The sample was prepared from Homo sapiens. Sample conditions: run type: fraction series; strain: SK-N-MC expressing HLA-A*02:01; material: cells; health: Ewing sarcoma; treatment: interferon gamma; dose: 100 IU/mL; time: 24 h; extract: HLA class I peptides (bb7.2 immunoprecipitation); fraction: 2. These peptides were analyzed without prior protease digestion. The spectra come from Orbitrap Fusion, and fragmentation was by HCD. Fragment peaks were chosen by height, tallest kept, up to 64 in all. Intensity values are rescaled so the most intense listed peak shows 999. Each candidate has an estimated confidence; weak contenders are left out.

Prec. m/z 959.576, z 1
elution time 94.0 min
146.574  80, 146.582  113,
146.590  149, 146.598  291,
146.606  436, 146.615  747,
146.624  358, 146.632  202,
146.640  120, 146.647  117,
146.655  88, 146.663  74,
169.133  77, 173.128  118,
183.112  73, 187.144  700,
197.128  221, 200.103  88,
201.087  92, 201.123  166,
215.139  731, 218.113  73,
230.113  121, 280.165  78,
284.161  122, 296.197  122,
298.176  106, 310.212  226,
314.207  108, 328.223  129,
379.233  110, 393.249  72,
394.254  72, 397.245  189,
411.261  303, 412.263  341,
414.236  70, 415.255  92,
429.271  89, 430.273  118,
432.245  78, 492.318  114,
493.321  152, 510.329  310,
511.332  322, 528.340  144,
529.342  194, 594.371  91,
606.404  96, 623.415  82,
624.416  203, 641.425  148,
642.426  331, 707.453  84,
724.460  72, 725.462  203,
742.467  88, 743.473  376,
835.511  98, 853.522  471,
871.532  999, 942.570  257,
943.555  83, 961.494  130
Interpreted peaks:
  218.11 y2 +QA
  432.25 y4 +LT
  215.14 b2 +TL
  328.22 b3 +L
  429.27 b4 +T
  528.34 b5 +V
  641.43 b6 +L
  742.47 b7 +T
  200.10 y2-H2O
  414.24 y4-H2O
  411.26 b4-H2O
  510.33 b5-H2O
  623.42 b6-H2O
  724.46 b7-H2O
  187.14 a2
  296.20 internal LTV-H2O
  314.21 internal LTV
  415.26 internal TVLT
Likeliest peptide: TLLTVLTQA, probability 99%
Modified residues: none | Calculated mass: 958.5699 Da | Bond coverage: 6 of 8 | Organism: Homo sapiens | Order taken from the database: T1-L2, Q8-A9